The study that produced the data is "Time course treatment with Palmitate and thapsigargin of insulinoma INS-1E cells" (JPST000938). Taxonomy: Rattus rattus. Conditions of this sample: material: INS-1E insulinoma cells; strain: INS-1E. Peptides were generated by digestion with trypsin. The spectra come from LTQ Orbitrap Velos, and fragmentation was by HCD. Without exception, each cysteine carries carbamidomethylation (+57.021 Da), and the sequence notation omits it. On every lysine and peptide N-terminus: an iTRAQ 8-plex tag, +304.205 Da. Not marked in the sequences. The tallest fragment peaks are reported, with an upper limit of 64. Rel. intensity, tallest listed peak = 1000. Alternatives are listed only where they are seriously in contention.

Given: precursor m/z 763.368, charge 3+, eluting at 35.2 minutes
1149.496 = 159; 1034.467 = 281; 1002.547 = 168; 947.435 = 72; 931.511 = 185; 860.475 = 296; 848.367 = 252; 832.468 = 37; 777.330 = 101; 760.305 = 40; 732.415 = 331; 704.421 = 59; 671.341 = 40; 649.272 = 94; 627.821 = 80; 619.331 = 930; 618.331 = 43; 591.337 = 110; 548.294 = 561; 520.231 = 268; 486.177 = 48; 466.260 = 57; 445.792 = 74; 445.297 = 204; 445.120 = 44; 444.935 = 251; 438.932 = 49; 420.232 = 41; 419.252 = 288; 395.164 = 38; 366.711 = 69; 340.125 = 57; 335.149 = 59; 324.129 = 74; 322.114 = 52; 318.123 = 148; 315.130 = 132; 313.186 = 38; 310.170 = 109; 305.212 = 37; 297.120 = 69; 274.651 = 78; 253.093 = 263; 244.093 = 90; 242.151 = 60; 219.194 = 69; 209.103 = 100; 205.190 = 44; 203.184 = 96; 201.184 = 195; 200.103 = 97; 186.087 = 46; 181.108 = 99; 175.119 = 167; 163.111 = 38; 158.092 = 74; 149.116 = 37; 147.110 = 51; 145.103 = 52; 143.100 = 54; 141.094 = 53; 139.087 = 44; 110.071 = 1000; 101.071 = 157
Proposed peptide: NEAIQAAHDSVAQEGQCR, 0.99
Modified residues: only the fixed ones; Formula: C85[13C]7H150N31[15N]O34S; Calculated monoisotopic mass: 2287.0918 Da; Matched intensity: 79%; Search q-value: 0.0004; Measured neutral mass: 2287.082 Da; Order taken from the database: G15-Q16
Peaks accounted for:
mz,ion
175.119,y1
335.149,y2
520.231,y4
649.272,y5
777.330,y6
848.367,y7
947.435,y8
1034.467,y9
1149.496,y10
419.252,b1
548.294,b2
619.331,b3
732.415,b4
860.475,b5
931.511,b6
1002.547,b7
627.821,b9++
671.341,b10++
158.092,y1-NH3
318.123,y2-NH3
760.305,y6-NH3
591.337,a3
704.421,a4
181.108,int(AH-CO)
186.087,int(GQ)
200.103,int(QA)
209.103,int(AH)
242.151,int(IQ)
253.093,int(HD)
297.120,int(QEG-H2O)
313.186,int(AIQ)
315.130,int(QEG)
322.114,int(HDS-H2O)
324.129,int(AHD)
340.125,int(HDS)
395.164,int(AAHD)
101.071,imm(Q)
110.071,imm(H)
305.212,cleaved tag